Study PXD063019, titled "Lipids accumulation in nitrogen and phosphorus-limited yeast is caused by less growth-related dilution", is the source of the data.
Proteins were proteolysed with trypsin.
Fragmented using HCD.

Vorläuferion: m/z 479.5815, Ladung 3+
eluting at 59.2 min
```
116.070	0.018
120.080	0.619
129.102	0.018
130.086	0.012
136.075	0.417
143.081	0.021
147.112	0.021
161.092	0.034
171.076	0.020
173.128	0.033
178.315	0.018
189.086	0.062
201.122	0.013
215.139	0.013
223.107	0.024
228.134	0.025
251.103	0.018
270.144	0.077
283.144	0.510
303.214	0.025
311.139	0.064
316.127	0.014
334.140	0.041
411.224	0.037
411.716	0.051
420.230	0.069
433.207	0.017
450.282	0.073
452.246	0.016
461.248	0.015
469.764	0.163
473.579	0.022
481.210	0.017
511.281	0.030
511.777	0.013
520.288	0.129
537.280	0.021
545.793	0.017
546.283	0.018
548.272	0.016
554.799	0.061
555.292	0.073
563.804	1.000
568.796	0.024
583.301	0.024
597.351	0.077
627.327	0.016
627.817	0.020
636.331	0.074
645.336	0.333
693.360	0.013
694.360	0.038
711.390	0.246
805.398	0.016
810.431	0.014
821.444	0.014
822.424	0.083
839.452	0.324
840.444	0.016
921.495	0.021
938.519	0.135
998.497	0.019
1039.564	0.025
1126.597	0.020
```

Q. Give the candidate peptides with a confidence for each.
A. FYSTVQNFFRK - 99%

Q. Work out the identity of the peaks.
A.
* 120.080 = imm. F
* 129.102 = y1-H2O
* 130.086 = y1-NH3
* 136.075 = imm. Y
* 147.112 = y1
* 161.092 = int ST-CO
* 171.076 = int ST-H2O
* 173.128 = int TV-CO
* 189.086 = int ST
* 201.122 = int TV
* 223.107 = int YS-CO
* 228.134 = int VQ
* 251.103 = int YS
* 283.144 = a2
* 303.214 = y2
* 311.139 = b2
* 411.716 = y6-NH3²⁺
* 420.230 = y6²⁺
* 450.282 = y3
* 461.248 = y7-NH3²⁺
* 469.764 = y7²⁺
* 473.579 = precursor-H2O³⁺
* 481.210 = b4-H2O
* 511.281 = y8-H2O²⁺
* 511.777 = y8-NH3²⁺
* 520.288 = y8²⁺
* 554.799 = y9-H2O²⁺
* 555.292 = y9-NH3²⁺
* 563.804 = y9²⁺
* 597.351 = y4
* 636.331 = y10-H2O²⁺
* 645.336 = y10²⁺
* 694.360 = y5-NH3
* 711.390 = y5
* 822.424 = y6-NH3
* 839.452 = y6
* 921.495 = y7-NH3
* 938.519 = y7
* 1039.564 = y8
* 1126.597 = y9

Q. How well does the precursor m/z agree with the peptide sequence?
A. The calculated m/z is 479.5822, so the error is -1.5 ppm.

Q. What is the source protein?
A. Vacuolar protein sorting-associated protein 1 (FGENESH: predicted gene_7.143, A0A0K3CH27, Rhodotorula toruloides), residues 479 to 489.

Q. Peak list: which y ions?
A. y1, y2, y3, y4, y5, y6, y7, y8, y9 and y10.

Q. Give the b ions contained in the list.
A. b2.